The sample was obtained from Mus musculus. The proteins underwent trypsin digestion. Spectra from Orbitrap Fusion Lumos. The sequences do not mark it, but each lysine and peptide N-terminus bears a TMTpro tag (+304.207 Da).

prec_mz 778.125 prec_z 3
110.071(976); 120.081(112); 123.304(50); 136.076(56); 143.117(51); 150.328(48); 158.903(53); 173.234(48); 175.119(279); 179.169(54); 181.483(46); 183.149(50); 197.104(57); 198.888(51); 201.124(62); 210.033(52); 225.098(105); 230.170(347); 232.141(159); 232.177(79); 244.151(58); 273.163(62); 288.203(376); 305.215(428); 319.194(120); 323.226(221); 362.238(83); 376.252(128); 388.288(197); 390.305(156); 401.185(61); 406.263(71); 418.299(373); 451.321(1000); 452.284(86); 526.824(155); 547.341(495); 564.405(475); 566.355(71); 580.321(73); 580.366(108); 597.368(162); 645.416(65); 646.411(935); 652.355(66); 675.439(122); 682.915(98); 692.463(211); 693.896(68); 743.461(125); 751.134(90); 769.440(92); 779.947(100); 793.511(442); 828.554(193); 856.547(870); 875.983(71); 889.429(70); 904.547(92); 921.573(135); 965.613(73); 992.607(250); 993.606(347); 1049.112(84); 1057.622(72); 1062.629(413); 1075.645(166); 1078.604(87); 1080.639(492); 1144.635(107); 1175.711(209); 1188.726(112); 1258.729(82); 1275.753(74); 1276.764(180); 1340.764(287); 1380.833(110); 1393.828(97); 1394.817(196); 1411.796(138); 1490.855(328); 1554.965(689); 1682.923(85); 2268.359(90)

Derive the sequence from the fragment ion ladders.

A neutral mass of 2331.353 Da follows from the precursor at m/z 778.125 with charge 3+.

y-ion series, C-terminus onward, starting at 19.018 (water plus a proton):
y1 451.321: +432.303 = K(+304.21)
y2 564.405: +113.084 = L/I
y3 692.463: +128.058 = Q
y4 793.511: +101.048 = T
y5 921.573: +128.062 = Q
y6 992.607: +71.034 = A
How far from the last y ion to MH+? 1339.75 = a gap, not read here

Starting from a proton (1.007), the b series reads from the N-terminus:
b1 418.299: +417.292 = L/I with the terminal +304.21
b2 547.341: +129.042 = E
b3 646.411: +99.070 = V
b4 743.461: +97.050 = P
b5 856.547: +113.086 = L/I
b6 993.606: +137.059 = H
b7 1080.639: +87.033 = S
b9 1340.764: +260.125 = a gap (could be L/I + M(+15.99), or P + Y, in either order)
b10 1411.796: +71.032 = A

These steps get as far as LEVPLHS{260.125}AQTQLK, leaving the gaps open. Mass does not tell L from I, so L stands for either.

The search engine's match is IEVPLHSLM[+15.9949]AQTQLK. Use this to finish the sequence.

- LM[+15.9949]: calculated 260.119, observed 260.125
Peptide mass: 2331.348 Da (calculated).

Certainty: confident, 99%
Explained peaks: 451.321 = y1, 110.071 = imm. H, 646.411 = b3, 856.547 = b5, 547.341 = b2, 1080.639 = b7, 564.405 = y2, 793.511 = y4, 305.215 = cleaved tag, 1062.629 = b7-H2O, 418.299 = b1, 993.606 = b6, 1340.764 = b9, 992.607 = y6, 692.463 = y3, 1175.711 = b8-H2O, 828.554 = a5, 1276.764 = b9-CH4SO, 1075.645 = y7-CH4SO, 597.368 = b8^2, 390.305 = a1, 1411.796 = b10, 921.573 = y5, 743.461 = b4, 675.439 = y3-NH3, 1188.726 = y8-CH4SO, 225.098 = int. HS, 904.547 = y5-NH3, 452.284 = y5-H2O^2, 1275.753 = y9-CH4SO, 965.613 = a6, 875.983 = b13-H2O^2, 201.124 = int. SL, 197.104 = int. HS-CO